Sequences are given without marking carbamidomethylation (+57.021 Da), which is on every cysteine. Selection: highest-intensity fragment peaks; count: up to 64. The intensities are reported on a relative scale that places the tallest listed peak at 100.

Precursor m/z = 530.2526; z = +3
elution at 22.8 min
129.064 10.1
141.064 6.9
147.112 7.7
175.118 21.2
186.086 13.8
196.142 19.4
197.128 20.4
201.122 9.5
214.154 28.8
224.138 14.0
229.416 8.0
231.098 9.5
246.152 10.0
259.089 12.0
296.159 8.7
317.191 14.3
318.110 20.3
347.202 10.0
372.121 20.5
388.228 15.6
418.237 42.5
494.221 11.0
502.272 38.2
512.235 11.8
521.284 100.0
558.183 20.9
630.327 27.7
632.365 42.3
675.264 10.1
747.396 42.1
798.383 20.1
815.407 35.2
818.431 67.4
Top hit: EEMADVVGQQNAAAR [99%]
Monoisotopic mass: 1587.7311 Da
Intensity explained: 37%
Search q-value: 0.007
Observed mass: 1587.736 Da
Peak identities: 175.118 y1, 231.098 a2, 246.152 y2, 259.089 b2, 317.191 y3, 318.110 internal MAD, 372.121 b3-18, 388.228 y4, 502.272 y5, 558.183 b5-18, 630.327 y6, 675.264 b6, 798.383 y8-17, 815.407 y8

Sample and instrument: Digestion of the proteins employed trypsin. Instrument used: Orbitrap Exploris 480. Fragmentation used: HCD.